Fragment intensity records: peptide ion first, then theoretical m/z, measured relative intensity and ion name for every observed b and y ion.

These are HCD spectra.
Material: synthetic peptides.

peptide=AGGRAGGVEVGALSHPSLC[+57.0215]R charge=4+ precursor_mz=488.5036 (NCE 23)
[
549.2797=100 [y10^2]
598.8138=39 [y11^2]
755.3795=37 [b9]
626.3369=23 [b8]
378.1934=20 [b9^2]
627.3234=16 [y19^3]
632.3185=16 [y5]
663.3351=16 [y12^2]
485.2504=15 [y8^2]
520.7689=13 [y9^2]
428.7083=8 [y7^2]
399.5450=7 [y11^3]
427.7276=6 [b10^2]
527.2685=6 [b7]
313.6721=4 [b8^2]
608.3162=4 [y18^3]
385.1923=3 [y6^2]
769.3774=3 [y6]
856.4094=3 [y7]
316.6629=2 [y5^2]
366.5222=2 [y10^3]
448.2337=2 [y3]
456.2383=2 [b11^2]
129.0659=1 [b2]
342.1884=1 [b4]
470.2470=1 [b6]
]

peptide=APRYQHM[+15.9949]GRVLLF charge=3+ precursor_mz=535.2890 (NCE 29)
[
663.3484=100 [b11^2]
719.8904=88 [b12^2]
166.0863=61 [y1]
616.3202=61 [b5]
377.1932=36 [b6^2]
704.4454=30 [y6]
851.4808=18 [y7]
450.7109=15 [b7^2]
606.8064=15 [b10^2]
279.1703=12 [y2]
494.7735=9 [y8^2]
557.2722=9 [b9^2]
766.9114=9 [y12^2]
753.3791=6 [b6]
]

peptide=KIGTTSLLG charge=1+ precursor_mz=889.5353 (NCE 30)
[
701.4192=100 [b7]
814.5033=100 [b8]
588.3351=33 [b6]
501.3031=23 [b5]
400.2554=18 [b4]
299.2078=8 [b3]
]

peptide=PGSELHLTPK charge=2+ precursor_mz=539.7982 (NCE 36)
[
244.1656=100 [y2]
147.1128=64 [y1]
981.5364=38 [y9]
835.4308=35 [b8]
621.2991=33 [b6]
155.0815=31 [b2]
345.2133=30 [y3]
371.1561=21 [b4]
484.2402=10 [b5]
242.1135=9 [b3]
595.3562=9 [y5]
418.2191=7 [b8^2]
491.2718=7 [y9^2]
734.3832=6 [b7]
311.1532=5 [b6^2]
]

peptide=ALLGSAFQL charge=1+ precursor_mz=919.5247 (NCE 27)
[
513.3031=100 [b6]
660.3715=96 [b7]
788.4301=79 [b8]
735.4036=58 [y7]
260.1605=48 [y2]
407.2289=45 [y3]
622.3195=37 [y6]
442.2660=27 [b5]
478.2660=19 [y4]
355.2340=17 [b4]
565.2980=13 [y5]
298.2125=11 [b3]
185.1284=10 [b2]
848.4876=4 [y8]
]

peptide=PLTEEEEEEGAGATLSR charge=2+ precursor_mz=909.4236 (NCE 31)
[
732.3999=100 [y8]
990.4850=78 [y10]
1119.5277=76 [y11]
1248.5702=73 [y12]
861.4424=72 [y9]
211.1441=68 [b2]
1607.7031=68 [y15]
1377.6128=54 [y13]
604.3413=49 [y6]
312.1918=43 [b3]
1506.6554=39 [y14]
441.2344=29 [b4]
570.2770=25 [b5]
699.3196=23 [b6]
675.3784=21 [y7]
476.2827=20 [y4]
262.1510=19 [y2]
828.3622=19 [b7]
957.4047=15 [b8]
375.2350=13 [y3]
175.1190=12 [y1]
547.3198=10 [y5]
1086.4474=10 [b9]
1720.7872=6 [y16]
1143.4688=5 [b10]
1214.5059=3 [b11]
]

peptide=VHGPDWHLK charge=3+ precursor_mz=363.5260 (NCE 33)
[
237.1346=100 [b2]
147.1128=83 [y1]
397.2558=66 [y3]
260.1969=52 [y2]
698.3621=38 [y5]
583.3351=28 [y4]
398.2110=26 [y6^2]
294.1561=23 [b3]
292.1712=20 [y4^2]
199.1315=19 [y3^2]
426.7218=10 [y7^2]
506.2358=10 [b5]
852.4363=8 [y7]
795.4148=6 [y6]
495.2512=5 [y8^2]
829.3740=3 [b7]
349.6847=2 [y5^2]
]

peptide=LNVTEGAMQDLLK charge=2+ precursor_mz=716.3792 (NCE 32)
[
228.1343=100 [b2]
1105.5558=60 [y10]
875.4655=47 [y8]
1004.5081=32 [y9]
1204.6241=19 [y11]
747.4069=15 [y6]
327.2027=11 [b3]
488.3079=9 [y4]
818.4440=8 [y7]
616.3665=7 [y5]
260.1969=6 [y2]
373.2809=6 [y3]
147.1128=5 [y1]
428.2504=5 [b4]
1318.6671=3 [y12]
557.2930=1 [b5]
685.3515=1 [b7]
]

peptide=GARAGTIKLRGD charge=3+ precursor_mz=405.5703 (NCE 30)
[
460.2514=100 [y4]
588.3464=83 [y5]
514.2732=74 [b6]
627.3573=27 [b7]
294.6768=19 [y5^2]
347.1674=11 [y3]
351.2189=9 [y6^2]
413.2256=8 [b5]
134.0448=6 [y1]
701.4304=6 [y6]
285.1670=3 [b3]
465.7720=3 [y9^2]
755.4523=3 [b8]
129.0659=2 [b2]
356.2041=2 [b4]
]

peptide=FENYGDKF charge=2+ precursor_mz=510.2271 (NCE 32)
[
743.3359=100 [y6]
277.1183=89 [b2]
466.2296=58 [y4]
294.1812=56 [y2]
872.3785=50 [y7]
629.2930=44 [y5]
166.0863=38 [y1]
391.1612=28 [b3]
854.3679=23 [b7]
409.2082=18 [y3]
]

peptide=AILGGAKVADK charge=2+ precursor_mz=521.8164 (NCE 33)
[
745.4203=100 [y8]
858.5043=85 [y9]
429.7558=71 [y9^2]
185.1284=63 [b2]
373.2138=26 [y8^2]
688.3988=20 [y7]
432.2453=15 [y4]
147.1128=14 [y1]
560.3402=9 [y5]
333.1768=8 [y3]
262.1397=6 [y2]
486.2979=6 [y10^2]
631.3774=6 [y6]
344.7030=5 [y7^2]
298.2125=4 [b3]
896.5200=4 [b10]
710.4559=3 [b8]
781.4930=2 [b9]
971.5884=2 [y10]
355.2340=1 [b4]
]

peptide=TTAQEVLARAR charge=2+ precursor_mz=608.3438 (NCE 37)
[
175.1190=100 [y1]
507.2962=88 [y9^2]
203.1026=65 [b2]
557.8200=48 [y10^2]
814.4894=46 [y7]
343.2270=44 [y6^2]
1013.5851=44 [y9]
685.4468=31 [y6]
970.5316=30 [b9]
471.7776=29 [y8^2]
246.1561=28 [y2]
942.5479=28 [y8]
473.2943=21 [y4]
531.2409=16 [b5]
402.1983=13 [b4]
407.7483=13 [y7^2]
402.2572=10 [y3]
1041.5687=9 [b10]
274.1397=6 [b3]
]

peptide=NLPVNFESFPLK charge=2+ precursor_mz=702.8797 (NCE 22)
[
589.3162=100 [y10^2]
1177.6252=40 [y10]
228.1343=17 [b2]
981.5040=6 [y8]
357.2496=3 [y3]
325.1870=2 [b3]
645.8583=2 [y11^2]
720.3926=2 [y6]
867.4611=2 [y7]
1080.5724=2 [y9]
]